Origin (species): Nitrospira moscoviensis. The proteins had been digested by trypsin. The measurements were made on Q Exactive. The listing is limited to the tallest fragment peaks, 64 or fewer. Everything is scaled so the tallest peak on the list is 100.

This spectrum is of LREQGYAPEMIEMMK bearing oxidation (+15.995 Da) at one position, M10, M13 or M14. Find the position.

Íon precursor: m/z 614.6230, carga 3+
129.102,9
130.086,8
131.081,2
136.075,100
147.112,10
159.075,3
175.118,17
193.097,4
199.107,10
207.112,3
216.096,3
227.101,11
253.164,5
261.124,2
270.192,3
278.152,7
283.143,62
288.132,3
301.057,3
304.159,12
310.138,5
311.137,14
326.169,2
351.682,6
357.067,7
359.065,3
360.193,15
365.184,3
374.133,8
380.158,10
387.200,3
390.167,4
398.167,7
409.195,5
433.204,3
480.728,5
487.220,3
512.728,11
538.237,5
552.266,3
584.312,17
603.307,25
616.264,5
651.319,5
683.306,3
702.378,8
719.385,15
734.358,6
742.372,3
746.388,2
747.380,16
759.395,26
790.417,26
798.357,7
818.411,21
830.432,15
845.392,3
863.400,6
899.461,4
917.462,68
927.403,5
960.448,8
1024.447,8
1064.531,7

For y(3) at 409.195, y(4) at 538.237 and y(5) at 651.319, M10 gives a match and placement on M13 gives none. A modification at M10 accounts for y(2) at 278.152, y(3) at 409.195 and y(5) at 651.319, whereas one at M14 does not. The modification is placed on M10, which gives LREQGYAPEM[Oxidation]IEMMK.

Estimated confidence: secure
Annotated peaks:
immonium Y	136.08
a(7)	790.42
b(7)	818.41
b(5)	584.31
b(6)	747.38
a(6)	719.39
y(8)++	512.73
y(1)	147.11
y(1)-H2O	129.10
y(8)-CH4SO	960.45
y(1)-NH3	130.09
y(8)	1024.45
y(2)	278.15
y(6)	798.36
y(6)-CH4SO	734.36
y(7)-CH4SO	863.40
y(8)-CH4SO++	480.73
y(3)	409.20
y(5)	651.32
internal-PEM[Oxidation]IE	616.26
y(4)	538.24
y(7)	927.40
b(2)-NH3	253.16
internal-EM[Oxidation]I	390.17
b(2)	270.19
internal-PEM[Oxidation]I	487.22
b(6)-H2O++	365.18
y(2)-NH3	261.12
y(5)++	326.17